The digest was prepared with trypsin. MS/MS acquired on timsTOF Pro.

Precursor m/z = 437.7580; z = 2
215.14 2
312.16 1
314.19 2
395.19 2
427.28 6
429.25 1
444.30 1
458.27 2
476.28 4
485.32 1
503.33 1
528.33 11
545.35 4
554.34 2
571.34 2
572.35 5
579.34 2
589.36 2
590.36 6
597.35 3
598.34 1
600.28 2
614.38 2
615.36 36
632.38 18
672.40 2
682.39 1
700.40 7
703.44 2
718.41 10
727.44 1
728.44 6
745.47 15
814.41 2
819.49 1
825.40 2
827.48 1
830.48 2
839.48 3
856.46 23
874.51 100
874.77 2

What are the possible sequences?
{"ELSTLRR": 0.98}

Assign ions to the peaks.
parent 874.51
y5-NH3 615.36
y5 632.38
y6 745.47
y4-NH3 528.33
b6 700.40
y3-NH3 427.28
y6-NH3 728.44
y4 545.35
int. STLR 458.27
a2 215.14
y5-H2O 614.38
a6 672.40
y2-NH3 314.19
b6-H2O 682.39
y3 444.30
b3-H2O 312.16